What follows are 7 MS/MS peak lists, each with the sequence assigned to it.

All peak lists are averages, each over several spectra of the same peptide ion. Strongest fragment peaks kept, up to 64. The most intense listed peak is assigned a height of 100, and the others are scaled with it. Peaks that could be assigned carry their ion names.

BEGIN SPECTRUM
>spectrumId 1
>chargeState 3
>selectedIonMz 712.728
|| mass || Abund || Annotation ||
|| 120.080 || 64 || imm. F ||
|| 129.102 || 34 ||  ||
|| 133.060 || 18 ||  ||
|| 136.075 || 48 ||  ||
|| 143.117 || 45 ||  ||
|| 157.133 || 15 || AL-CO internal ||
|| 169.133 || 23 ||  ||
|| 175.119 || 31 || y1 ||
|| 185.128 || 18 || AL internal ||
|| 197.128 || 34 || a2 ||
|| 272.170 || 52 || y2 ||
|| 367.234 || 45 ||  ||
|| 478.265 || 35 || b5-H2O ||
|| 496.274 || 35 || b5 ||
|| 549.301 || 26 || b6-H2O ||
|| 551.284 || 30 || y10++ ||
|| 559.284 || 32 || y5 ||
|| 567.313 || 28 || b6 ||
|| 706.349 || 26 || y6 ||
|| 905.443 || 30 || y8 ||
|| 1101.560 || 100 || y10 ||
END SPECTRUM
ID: Q(pyro)LGITALELLPVAQFASEPR
Assignment confidence: probable, 90%

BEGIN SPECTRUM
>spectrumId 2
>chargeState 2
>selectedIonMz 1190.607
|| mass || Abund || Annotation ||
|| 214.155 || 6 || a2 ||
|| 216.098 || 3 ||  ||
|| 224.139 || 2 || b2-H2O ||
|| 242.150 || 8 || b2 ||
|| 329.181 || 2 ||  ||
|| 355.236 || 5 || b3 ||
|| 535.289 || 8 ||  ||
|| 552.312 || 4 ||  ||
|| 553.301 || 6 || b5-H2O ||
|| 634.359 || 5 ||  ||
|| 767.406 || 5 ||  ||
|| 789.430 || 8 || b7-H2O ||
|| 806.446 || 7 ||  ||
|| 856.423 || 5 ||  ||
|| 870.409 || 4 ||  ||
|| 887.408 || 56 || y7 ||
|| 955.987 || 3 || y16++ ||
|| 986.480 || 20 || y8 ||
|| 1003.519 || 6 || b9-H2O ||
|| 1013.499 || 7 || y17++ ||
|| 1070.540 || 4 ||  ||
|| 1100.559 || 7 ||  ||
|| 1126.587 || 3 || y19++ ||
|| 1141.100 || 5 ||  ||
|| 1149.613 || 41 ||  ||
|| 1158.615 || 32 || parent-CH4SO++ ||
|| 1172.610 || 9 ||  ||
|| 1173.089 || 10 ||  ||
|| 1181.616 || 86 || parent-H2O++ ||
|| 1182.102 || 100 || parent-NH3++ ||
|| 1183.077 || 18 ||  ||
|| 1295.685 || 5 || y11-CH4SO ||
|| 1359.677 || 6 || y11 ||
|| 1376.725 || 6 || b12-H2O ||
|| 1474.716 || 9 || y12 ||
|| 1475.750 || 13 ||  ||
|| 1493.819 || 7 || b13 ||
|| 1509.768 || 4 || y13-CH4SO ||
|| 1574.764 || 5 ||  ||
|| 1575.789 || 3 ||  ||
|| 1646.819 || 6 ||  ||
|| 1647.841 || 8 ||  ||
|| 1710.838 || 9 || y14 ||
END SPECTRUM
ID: QLIN(deam)TVHVDM(ox)LIVPLRDEEE
Assignment confidence: probable, 90%

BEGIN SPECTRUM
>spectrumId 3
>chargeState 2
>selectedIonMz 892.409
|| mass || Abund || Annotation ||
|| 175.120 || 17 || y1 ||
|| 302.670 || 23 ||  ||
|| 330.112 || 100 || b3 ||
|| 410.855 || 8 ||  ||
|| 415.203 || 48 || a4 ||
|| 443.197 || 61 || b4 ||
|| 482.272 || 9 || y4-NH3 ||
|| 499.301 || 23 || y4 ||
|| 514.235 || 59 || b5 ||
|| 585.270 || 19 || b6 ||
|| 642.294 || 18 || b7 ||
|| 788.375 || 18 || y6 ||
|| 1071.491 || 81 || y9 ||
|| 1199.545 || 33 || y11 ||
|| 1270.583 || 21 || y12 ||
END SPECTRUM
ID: Q(pyro)AM(ox)IAAGAPADC(cam)EPQVR
Assignment confidence: secure, 99%

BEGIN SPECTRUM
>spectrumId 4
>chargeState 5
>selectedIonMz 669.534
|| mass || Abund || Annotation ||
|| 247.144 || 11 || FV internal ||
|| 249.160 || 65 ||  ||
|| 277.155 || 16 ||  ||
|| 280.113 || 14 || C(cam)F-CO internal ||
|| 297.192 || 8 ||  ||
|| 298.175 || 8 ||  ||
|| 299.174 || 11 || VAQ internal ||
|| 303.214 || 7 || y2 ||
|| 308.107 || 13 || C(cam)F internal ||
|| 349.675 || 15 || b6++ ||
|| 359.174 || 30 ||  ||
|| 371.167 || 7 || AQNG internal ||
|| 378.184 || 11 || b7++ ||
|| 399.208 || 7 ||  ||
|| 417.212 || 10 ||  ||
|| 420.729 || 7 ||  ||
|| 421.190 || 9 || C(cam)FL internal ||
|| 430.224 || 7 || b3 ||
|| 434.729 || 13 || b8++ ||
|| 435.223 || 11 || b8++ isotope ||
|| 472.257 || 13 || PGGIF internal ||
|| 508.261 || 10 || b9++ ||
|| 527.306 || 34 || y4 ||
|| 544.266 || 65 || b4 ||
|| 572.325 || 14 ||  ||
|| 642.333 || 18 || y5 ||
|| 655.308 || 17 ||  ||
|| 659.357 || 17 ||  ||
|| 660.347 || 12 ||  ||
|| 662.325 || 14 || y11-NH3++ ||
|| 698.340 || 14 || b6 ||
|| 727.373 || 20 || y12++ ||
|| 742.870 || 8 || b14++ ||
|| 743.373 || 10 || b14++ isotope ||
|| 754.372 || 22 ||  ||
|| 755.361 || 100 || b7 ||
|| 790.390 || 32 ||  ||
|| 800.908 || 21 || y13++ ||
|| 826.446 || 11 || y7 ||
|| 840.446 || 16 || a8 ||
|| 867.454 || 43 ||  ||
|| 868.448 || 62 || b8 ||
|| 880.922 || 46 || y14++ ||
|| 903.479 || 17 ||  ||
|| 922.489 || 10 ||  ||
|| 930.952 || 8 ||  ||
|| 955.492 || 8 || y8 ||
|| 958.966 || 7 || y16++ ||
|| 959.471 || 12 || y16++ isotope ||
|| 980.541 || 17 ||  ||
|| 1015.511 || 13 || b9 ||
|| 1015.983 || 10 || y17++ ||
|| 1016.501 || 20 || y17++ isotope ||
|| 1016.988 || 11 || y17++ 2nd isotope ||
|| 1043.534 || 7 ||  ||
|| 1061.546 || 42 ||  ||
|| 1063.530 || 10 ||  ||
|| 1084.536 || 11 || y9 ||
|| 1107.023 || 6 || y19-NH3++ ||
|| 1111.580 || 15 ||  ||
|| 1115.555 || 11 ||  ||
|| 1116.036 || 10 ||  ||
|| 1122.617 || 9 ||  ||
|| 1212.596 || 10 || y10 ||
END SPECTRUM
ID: RC(cam)LNPGGIFVAQNGVC(cam)FLQQEEAIDSHRK
Assignment confidence: secure, 99%

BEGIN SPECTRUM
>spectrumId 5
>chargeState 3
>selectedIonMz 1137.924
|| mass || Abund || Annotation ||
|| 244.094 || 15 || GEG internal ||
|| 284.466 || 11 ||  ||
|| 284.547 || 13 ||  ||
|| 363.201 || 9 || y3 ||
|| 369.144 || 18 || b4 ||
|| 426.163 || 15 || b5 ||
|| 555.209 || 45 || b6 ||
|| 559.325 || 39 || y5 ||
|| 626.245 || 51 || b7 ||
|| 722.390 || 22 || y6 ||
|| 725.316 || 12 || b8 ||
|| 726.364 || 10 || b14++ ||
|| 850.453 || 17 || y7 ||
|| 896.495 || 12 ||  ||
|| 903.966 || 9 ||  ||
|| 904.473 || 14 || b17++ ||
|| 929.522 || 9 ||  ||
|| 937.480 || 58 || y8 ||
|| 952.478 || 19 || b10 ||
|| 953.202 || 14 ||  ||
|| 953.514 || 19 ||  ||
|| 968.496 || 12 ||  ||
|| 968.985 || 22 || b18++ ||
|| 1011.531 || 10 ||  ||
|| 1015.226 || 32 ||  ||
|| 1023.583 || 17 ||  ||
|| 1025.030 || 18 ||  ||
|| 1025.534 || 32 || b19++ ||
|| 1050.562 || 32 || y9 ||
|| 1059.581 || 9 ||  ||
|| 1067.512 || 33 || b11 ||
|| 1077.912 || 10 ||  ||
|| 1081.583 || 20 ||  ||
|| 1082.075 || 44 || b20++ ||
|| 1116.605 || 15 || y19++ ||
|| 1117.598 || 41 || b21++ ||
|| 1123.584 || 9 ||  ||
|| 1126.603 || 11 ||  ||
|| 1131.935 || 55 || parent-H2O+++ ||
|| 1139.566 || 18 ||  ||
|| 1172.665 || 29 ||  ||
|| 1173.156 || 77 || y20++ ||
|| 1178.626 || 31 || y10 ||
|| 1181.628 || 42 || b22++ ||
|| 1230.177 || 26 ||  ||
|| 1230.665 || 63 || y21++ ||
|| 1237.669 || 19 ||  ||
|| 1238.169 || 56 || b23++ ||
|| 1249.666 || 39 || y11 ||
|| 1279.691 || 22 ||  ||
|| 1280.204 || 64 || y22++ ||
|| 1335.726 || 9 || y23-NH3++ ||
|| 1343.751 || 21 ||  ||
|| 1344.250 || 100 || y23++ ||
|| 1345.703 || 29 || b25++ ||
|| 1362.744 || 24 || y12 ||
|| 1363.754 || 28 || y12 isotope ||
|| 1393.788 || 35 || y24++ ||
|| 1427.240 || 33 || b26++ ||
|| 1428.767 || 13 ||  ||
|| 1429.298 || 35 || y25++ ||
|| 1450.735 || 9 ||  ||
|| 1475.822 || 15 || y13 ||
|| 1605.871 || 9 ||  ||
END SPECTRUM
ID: Q(pyro)AGEGEAVKVDLN(deam)RPMKEILAQLSQYPVSTR
Assignment confidence: secure, 99%

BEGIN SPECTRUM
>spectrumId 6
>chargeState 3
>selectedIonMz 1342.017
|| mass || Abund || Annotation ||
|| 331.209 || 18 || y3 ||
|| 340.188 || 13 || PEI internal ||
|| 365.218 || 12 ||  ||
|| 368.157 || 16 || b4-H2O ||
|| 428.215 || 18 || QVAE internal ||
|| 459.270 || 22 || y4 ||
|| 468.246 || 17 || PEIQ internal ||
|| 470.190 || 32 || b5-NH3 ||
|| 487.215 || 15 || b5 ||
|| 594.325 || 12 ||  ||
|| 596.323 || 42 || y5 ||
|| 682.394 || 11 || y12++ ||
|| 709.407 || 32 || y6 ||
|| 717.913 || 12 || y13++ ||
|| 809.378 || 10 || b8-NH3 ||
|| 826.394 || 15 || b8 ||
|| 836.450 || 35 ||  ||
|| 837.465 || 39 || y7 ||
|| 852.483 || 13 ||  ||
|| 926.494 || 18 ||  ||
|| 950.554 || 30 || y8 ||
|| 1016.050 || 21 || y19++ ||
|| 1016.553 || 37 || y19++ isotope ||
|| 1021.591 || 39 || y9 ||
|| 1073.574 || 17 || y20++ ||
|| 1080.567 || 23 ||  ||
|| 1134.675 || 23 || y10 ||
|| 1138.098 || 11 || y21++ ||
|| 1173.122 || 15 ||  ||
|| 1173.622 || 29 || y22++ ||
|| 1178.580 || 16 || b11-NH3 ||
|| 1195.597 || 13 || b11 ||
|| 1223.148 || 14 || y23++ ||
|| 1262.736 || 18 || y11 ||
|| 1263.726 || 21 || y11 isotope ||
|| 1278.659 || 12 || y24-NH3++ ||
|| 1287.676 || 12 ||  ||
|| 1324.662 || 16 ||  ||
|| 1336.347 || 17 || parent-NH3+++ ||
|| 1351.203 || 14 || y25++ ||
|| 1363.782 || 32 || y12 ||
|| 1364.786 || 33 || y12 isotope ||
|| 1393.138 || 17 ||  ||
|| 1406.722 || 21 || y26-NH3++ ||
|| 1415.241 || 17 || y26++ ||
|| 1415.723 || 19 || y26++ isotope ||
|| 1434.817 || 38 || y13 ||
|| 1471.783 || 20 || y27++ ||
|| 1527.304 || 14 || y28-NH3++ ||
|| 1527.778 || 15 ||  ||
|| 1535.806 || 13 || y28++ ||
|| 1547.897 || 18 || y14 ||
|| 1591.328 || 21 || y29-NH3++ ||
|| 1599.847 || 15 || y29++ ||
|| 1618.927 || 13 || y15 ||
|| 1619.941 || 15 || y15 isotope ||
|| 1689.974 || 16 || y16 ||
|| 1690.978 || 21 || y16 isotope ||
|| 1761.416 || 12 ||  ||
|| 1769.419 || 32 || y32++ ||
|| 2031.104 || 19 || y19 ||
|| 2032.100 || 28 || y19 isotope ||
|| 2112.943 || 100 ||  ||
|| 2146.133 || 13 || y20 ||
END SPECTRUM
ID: QAADTPEIQQLQQQVAEN(deam)PEDAALATQLALQLHQVGR
Assignment confidence: secure, 99%

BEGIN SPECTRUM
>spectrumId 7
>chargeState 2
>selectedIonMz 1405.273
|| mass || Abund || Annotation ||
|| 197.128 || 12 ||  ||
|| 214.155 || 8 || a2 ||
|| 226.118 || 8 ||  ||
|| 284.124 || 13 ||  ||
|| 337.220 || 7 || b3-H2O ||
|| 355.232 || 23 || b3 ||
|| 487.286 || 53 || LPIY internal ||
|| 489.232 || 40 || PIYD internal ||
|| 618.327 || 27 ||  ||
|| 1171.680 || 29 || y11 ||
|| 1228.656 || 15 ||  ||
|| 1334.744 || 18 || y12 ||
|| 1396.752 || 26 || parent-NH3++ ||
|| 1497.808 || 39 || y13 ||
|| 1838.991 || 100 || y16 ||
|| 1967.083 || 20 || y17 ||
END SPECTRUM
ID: QLLPIYDKPMIYYPLSTLMLAGIR
Assignment confidence: probable, 90%

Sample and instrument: Origin (species): Escherichia coli. Ions fragmented via HCD.